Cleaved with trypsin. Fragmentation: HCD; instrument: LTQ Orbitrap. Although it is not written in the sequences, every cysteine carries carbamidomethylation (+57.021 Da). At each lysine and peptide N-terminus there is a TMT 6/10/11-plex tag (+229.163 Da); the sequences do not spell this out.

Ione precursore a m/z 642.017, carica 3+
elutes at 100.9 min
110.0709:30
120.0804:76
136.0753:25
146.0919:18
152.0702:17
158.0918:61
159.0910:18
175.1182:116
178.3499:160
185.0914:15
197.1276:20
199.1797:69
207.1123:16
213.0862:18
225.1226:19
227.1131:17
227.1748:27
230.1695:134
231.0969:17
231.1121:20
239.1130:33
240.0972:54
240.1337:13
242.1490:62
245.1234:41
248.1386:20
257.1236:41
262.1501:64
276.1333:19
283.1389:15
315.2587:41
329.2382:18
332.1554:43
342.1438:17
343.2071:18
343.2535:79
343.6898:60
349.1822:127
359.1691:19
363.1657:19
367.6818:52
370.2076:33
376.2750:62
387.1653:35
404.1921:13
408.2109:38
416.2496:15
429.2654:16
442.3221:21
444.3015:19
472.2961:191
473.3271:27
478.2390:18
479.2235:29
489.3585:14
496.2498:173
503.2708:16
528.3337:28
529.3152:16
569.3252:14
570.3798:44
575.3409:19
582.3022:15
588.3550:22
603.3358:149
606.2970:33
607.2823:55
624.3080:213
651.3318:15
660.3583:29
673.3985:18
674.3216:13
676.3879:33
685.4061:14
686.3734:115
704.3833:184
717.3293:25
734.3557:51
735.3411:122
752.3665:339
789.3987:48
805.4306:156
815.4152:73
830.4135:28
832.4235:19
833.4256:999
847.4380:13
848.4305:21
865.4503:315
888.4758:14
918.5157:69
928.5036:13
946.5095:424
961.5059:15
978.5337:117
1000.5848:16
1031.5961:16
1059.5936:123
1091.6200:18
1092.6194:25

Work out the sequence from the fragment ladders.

Given a precursor m/z of 642.017 and a charge of 3+, the neutral mass equals 1923.029 Da.

y series | from C-terminus | start H2O + H+ (19.018):
y1 175.1182: +156.1004 = R
y2 262.1501: +87.0319 = S
y3 349.1822: +87.0321 = S
y4 496.2498: +147.0676 = F
y5 624.3080: +128.0582 = Q
y6 752.3665: +128.0585 = Q
y7 865.4503: +113.0838 = L/I
y8 978.5337: +113.0834 = L/I
y9 1091.6200: +113.0863 = L/I
Difference between MH+ and the last y ion: 832.42 = an unassigned stretch

b series | from N-terminus | start H+ (1.007):
b1 343.2535: +342.2462 = L/I with the terminal +229.16
b2 472.2961: +129.0426 = E
b3 603.3358: +131.0397 = M
b4 704.3833: +101.0475 = T
b5 833.4256: +129.0423 = E
b6 946.5095: +113.0839 = L/I
b7 1059.5936: +113.0841 = L/I

Spectrum assigned to LEMTELLLQQFSSR (calc. 1923.034 Da). Telling L from I takes more than these masses.

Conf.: very high
What each peak is: 175.1182 (y(1)) | 262.1501 (y(2)) | 349.1822 (y(3)) | 496.2498 (y(4)) | 624.3080 (y(5)) | 752.3665 (y(6)) | 865.4503 (y(7)) | 978.5337 (y(8)) | 1091.6200 (y(9)) | 343.2535 (b(1)) | 472.2961 (b(2)) | 603.3358 (b(3)) | 704.3833 (b(4)) | 833.4256 (b(5)) | 946.5095 (b(6)) | 1059.5936 (b(7)) | 158.0918 (y(1)-NH3) | 245.1234 (y(2)-NH3) | 332.1554 (y(3)-NH3) | 478.2390 (y(4)-H2O) | 479.2235 (y(4)-NH3) | 606.2970 (y(5)-H2O) | 607.2823 (y(5)-NH3) | 734.3557 (y(6)-H2O) | 735.3411 (y(6)-NH3) | 367.6818 (y(6)-H2O++) | 847.4380 (y(7)-H2O) | 848.4305 (y(7)-NH3) | 961.5059 (y(8)-NH3) | 686.3734 (b(4)-H2O) | 815.4152 (b(5)-H2O) | 928.5036 (b(6)-H2O) | 315.2587 (a(1)) | 444.3015 (a(2)) | 575.3409 (a(3)) | 676.3879 (a(4)) | 805.4306 (a(5)) | 918.5157 (a(6)) | 1031.5961 (a(7)) | 199.1797 (internal LL-CO) | 213.0862 (internal TE-H2O) | 227.1748 (internal LL) | 231.0969 (internal TE) | 242.1490 (internal LQ) | 248.1386 (internal QF-CO) | 257.1236 (internal QQ) | 276.1333 (internal QF) | 363.1657 (internal QFS) | 370.2076 (internal LQQ) | 404.1921 (internal QQF) | 120.0804 (F immonium) | 230.1695 (tag ion)